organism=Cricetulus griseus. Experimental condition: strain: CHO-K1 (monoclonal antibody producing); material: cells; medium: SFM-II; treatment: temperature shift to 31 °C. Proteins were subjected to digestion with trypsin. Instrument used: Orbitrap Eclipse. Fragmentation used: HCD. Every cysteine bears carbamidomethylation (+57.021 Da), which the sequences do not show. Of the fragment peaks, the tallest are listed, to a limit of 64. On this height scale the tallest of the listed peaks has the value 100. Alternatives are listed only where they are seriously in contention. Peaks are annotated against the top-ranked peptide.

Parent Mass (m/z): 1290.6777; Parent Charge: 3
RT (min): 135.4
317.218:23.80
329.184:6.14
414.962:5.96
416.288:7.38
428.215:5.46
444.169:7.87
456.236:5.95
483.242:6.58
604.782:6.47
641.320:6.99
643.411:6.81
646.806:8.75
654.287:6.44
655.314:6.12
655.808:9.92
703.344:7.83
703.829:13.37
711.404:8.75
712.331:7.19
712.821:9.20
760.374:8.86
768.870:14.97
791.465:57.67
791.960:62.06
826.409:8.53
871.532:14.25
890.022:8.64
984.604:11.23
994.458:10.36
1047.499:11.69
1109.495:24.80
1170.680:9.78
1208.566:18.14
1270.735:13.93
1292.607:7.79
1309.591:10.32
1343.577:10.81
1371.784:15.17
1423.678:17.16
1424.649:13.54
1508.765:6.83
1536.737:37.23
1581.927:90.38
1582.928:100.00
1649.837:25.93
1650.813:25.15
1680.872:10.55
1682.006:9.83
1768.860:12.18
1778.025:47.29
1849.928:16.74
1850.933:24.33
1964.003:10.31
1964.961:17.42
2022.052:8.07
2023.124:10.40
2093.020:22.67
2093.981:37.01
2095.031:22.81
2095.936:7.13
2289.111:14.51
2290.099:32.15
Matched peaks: 317.218 y3, 416.288 y4, 643.411 y6, 871.532 y8, 984.604 y9, 1270.735 y12, 1371.784 y13, 1581.927 y15, 791.465 y15^2+, 1778.025 y17, 483.242 b4, 994.458 b9, 1109.495 b10, 1208.566 b11, 604.782 b11^2+, 1309.591 b12, 655.314 b12^2+, 1423.678 b13, 712.331 b13^2+, 1536.737 b14, 768.870 b14^2+, 1649.837 b15, 2093.020 b19, 2289.111 b21, 703.829 b13-NH3^2+, 1768.860 b33-NH3^2+, 329.184 int. TNI, 428.215 int. LQAD, 791.960 y15^2+ iso1, 1582.928 y15 iso1, 2290.099 b21 iso1
Matches:
- MIHTPDADLDVTNILQADEPVPLTTNALDLNLVLGK, probability 0.90
Modified residues: none | Bonds covered: 17 of 35 | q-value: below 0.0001 | Species: Cricetulus griseus